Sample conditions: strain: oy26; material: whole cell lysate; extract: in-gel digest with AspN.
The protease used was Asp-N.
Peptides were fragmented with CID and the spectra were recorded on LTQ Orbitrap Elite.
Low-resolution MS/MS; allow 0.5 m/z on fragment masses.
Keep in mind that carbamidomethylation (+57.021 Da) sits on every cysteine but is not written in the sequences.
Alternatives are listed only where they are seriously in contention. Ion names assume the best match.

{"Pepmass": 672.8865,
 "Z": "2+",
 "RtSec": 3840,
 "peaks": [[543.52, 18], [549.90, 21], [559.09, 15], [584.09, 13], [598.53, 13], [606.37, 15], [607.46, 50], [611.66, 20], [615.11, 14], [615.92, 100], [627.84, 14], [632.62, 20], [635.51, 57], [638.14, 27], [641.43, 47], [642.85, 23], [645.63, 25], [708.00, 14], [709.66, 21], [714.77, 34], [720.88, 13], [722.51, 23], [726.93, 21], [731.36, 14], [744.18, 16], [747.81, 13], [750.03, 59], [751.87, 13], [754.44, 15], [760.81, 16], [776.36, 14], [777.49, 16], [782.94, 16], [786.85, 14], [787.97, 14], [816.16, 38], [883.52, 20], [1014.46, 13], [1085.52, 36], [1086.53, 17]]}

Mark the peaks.
607.46: b10²⁺, 641.43: b5, 1085.52: b9, 883.52: b7, 1086.53: b9 iso1, 754.44: b6, 1014.46: b8

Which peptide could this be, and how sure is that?
DKRLQLEMAKL, probability 0.99

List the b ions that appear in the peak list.
b5, b6, b7, b8, b9 and b10.